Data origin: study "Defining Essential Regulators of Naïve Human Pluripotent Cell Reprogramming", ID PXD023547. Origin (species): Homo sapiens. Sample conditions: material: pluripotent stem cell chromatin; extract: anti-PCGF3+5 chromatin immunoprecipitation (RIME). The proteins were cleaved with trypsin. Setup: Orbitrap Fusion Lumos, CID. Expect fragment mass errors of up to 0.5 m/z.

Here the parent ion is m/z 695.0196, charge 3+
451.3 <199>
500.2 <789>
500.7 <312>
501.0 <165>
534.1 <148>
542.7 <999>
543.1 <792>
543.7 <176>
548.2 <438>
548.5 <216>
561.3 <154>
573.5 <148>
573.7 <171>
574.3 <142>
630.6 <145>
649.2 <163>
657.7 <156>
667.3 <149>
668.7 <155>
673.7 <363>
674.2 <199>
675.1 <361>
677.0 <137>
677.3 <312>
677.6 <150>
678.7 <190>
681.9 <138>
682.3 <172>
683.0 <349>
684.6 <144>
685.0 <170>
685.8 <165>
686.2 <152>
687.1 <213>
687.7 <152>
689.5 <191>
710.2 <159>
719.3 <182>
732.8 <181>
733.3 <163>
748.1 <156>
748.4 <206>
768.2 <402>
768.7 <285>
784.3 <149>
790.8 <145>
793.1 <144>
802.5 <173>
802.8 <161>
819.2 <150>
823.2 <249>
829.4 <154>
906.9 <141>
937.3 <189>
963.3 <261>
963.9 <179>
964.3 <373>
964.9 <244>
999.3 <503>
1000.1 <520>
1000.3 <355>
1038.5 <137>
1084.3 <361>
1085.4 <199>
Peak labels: {"500.2": "y8^2+", "999.3": "y8", "675.1": "y5", "1084.3": "b6", "823.2": "b4", "687.1": "y11^2+", "1085.4": "b6 13C", "937.3": "b5", "682.3": "a3", "573.7": "y9^2+", "710.2": "b3", "561.3": "y4", "630.6": "y10^2+"}
Hits:
- [+304.2071]-YEILNM[+15.9949]PNLNEEQR, firm
Modified residues: a TMTpro tag on the N-terminus and oxidation on M6
Elemental formula: C83[13C]7H144N22[15N]2O30S
Precursor mass error: -0.3 ppm
Cleavages seen: 6 of 13
Species: Staphylococcus aureus
Observed mass: 2082.037 Da
Peptide ends: one end was not made by the enzyme
Order not shown by the fragments: Y1-I3, P7-L9, E11-R14